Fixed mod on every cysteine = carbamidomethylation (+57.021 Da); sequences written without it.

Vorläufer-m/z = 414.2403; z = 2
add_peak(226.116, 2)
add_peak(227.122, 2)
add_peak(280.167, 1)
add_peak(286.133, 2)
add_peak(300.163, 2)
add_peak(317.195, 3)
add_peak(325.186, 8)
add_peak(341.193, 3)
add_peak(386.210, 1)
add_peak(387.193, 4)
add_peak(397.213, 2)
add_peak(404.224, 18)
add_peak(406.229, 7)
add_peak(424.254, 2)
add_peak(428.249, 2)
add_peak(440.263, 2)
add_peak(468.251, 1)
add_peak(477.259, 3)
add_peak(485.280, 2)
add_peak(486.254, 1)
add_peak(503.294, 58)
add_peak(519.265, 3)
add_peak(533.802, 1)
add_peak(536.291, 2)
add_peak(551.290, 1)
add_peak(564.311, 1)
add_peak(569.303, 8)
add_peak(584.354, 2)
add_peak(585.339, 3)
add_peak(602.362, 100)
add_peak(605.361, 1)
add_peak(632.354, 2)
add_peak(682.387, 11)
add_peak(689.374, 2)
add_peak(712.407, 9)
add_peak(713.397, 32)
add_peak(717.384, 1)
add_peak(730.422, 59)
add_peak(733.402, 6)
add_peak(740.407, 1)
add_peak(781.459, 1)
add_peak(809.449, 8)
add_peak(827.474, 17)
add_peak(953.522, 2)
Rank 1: PQVVSAAR
Confidence in the match: confident, 99%
Formula: C35H62N12O11
Intensity explained: 80%
Backbone bonds with an ion: 5 of 7
Source protein: Vinculin (VCL, P18206)
Residues: 673-680
Taxon: Homo sapiens
Precursor neutral mass: 826.466 Da
Residues whose order the peaks leave open: A6-R8
Identified fragments: 226.12 is b2, 300.16 is y3-NH3, 317.20 is y3, 325.19 is b3, 386.21 is y4-H2O, 387.19 is y4-NH3, 404.22 is y4, 424.25 is b4, 485.28 is y5-H2O, 503.29 is y5, 564.31 is b6-H2O, 584.35 is y6-H2O, 585.34 is y6-NH3, 602.36 is y6, 712.41 is y7-H2O, 713.40 is y7-NH3, 730.42 is y7, 827.47 is p

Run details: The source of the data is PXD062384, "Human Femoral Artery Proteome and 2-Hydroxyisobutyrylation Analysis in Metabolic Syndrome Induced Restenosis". Material from Homo sapiens was analysed. Tissue ground in liquid nitrogen, lysed in Triton X-100 buffer with protease inhibitors, acetone precipitated, trypsin digested, reduced and alkylated, desalted on Strata X SPE; Khib peptide enrichment for the modification analysis; timsTOF Pro LC-MS/MS. Proteins were proteolysed with trypsin. Tandem mass spectra were obtained on timsTOF Pro. Where isotope peaks gave a fragment's charge, it was converted to its singly charged m/z.